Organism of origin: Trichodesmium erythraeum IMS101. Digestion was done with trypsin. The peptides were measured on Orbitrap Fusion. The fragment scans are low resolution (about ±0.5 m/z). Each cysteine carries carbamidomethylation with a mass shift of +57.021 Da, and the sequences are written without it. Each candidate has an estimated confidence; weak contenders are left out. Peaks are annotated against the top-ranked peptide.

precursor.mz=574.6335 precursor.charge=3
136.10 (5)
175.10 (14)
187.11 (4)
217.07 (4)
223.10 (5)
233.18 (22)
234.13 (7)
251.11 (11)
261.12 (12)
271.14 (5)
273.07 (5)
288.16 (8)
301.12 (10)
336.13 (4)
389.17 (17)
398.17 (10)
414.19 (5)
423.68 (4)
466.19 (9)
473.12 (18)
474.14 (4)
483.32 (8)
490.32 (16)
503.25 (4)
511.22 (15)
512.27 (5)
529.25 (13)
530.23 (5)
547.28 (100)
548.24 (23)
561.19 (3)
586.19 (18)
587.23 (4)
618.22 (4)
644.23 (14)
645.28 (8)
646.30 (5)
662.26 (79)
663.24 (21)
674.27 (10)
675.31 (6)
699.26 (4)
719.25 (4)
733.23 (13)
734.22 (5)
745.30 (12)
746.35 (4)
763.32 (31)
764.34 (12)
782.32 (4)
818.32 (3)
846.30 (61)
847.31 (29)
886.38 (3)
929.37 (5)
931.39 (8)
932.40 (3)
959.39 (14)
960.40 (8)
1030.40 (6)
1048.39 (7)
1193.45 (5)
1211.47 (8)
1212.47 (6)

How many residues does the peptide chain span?
It contains 15 residues.

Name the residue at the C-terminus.
Arginine (R)

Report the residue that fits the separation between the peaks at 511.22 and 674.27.
Taking the difference yields 163.05, in agreement with tyrosine (Y), residue mass 163.06.

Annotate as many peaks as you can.
175.10 -> y_1, 288.16 -> y_2, 389.17 -> y_3, 490.32 -> y_4, 547.28 -> y_5, 662.26 -> y_6, 763.32 -> y_7, 1048.39 -> y_10, 1211.47 -> y_11, 261.12 -> b_2, 511.22 -> b_4, 674.27 -> b_5, 846.30 -> b_7, 423.68 -> b_7^2+, 959.39 -> b_8, 271.14 -> y_2-NH3, 473.12 -> y_4-NH3, 529.25 -> y_5-H2O, 644.23 -> y_6-H2O, 745.30 -> y_7-H2O, 1030.40 -> y_10-H2O, 233.18 -> a_2, 136.10 -> imm. Y, 474.14 -> y_4-NH3 isotope, 512.27 -> b_4 isotope, 548.24 -> y_5 isotope, 663.24 -> y_6 isotope, 746.35 -> y_7-H2O isotope, 764.34 -> y_7 isotope, 847.31 -> b_7 isotope, 960.40 -> b_8 isotope, 1212.47 -> y_11 isotope

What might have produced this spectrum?
LFLHYGDLTDGTTLR
ID confidence: secure

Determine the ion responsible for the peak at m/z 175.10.
The peak at m/z 175.10 is y_1: the last residue (R), charge 1+.

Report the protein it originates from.
GDP-mannose 4,6-dehydratase (gmd, Q118X8), residues 60 to 74.

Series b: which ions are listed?
b2, b4, b5, b7 and b8.